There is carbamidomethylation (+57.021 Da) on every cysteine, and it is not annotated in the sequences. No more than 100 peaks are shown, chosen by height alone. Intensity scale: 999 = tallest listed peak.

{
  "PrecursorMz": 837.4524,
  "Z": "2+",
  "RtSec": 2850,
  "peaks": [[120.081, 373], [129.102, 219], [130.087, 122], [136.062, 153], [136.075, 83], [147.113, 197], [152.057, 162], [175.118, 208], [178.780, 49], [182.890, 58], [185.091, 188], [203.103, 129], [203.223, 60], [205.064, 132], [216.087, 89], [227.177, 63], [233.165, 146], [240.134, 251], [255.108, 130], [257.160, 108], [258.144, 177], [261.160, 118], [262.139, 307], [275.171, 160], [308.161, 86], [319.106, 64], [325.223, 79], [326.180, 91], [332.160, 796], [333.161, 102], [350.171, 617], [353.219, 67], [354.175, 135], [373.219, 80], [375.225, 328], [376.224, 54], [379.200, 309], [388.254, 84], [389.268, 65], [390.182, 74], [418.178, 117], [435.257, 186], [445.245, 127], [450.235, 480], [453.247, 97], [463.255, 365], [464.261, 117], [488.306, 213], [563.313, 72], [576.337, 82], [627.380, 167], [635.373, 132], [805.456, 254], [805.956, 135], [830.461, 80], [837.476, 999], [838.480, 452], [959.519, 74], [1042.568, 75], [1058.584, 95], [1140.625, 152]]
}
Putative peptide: M(+15.99)GNVVVVEVTTRPTR
Probability correct: 0.90
Elemental formula: C70H124N22O23S
Monoisotopic mass: 1672.8930 Da
Bond coverage: 7 of 14
Organism: Proteus mirabilis
Neutral mass: 1672.890 Da
Annotation: 175.118 = y1+, 205.064 = b2+, 255.108 = b3-CH4SO+, 319.106 = b3+, 354.175 = b4-CH4SO+, 373.219 = y3+, 390.182 = a4+, 418.178 = b4+, 453.247 = b5-CH4SO+, 805.456 = p-CH4SO++, 805.956 = p-CH4SO++ 13C, 959.519 = y8+, 1058.584 = y9+, 1140.625 = y10-NH3+

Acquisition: Species in the dataset: Candida albicans and Proteus mirabilis HI4320. Recorded for this sample: strain: HI4320; medium: KBM cell culture medium; treatment: none (unconditioned medium); time: 5 h. Digest: trypsin. Acquisition instrument: Q Exactive HF.